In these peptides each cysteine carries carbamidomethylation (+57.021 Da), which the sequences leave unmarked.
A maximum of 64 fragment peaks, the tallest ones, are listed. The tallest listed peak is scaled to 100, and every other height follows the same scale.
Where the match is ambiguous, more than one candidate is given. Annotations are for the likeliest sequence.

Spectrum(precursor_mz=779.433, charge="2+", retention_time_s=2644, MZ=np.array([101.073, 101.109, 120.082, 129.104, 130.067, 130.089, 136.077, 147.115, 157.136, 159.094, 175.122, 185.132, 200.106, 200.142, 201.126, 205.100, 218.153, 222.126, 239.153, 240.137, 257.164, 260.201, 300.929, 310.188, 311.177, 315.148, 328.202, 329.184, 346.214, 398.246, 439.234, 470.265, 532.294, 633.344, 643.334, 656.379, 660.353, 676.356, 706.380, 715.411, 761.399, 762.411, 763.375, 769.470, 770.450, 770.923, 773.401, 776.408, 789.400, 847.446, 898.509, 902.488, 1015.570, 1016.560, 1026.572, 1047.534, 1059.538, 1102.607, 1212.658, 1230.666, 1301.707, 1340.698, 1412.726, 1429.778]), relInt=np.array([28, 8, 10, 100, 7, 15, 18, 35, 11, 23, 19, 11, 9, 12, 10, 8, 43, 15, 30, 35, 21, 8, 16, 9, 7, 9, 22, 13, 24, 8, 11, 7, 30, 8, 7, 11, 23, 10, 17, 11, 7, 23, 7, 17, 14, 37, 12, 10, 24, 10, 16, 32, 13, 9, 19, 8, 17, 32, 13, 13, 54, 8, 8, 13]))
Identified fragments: 147.115 is y1 | 218.153 is y2 | 346.214 is y3 | 532.294 is y4 | 660.353 is y5 | 789.400 is y6 | 902.488 is y7 | 1015.570 is y8 | 1102.607 is y9 | 1230.666 is y10 | 1301.707 is y11 | 1429.778 is y12 | 257.164 is b2 | 328.202 is b3 | 656.379 is b6 | 769.470 is b7 | 898.509 is b8 | 1026.572 is b9 | 1212.658 is b10 | 706.380 is b12(2+) | 129.104 is y1-H2O | 130.089 is y1-NH3 | 200.142 is y2-H2O | 201.126 is y2-NH3 | 329.184 is y3-NH3 | 643.334 is y5-NH3 | 1412.726 is y12-NH3 | 239.153 is b2-H2O | 240.137 is b2-NH3 | 310.188 is b3-H2O | 311.177 is b3-NH3 | 439.234 is b4-NH3 | 101.109 is a1 | 770.923 is parent-NH3(2+) | 200.106 is internal QA | 315.148 is internal QW | 101.073 is imm. Q | 159.094 is imm. W
Proposed peptide: KQAQSLLEQWQAK
Confidence: 99%
Modified residues: none; Formula: C69H112N20O21; Theoretical neutral mass: 1556.8311 Da; Explained intensity: 74%; Backbone bonds with an ion: 12 of 12; Protein's organism: Brochothrix thermosphacta; Measured neutral mass: 1556.851 Da; Stretches of unproven order: none

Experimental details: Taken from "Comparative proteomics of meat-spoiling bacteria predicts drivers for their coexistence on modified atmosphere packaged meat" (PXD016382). The proteins underwent trypsin digestion. Precursors were fragmented using HCD; instrument: Q Exactive HF-X.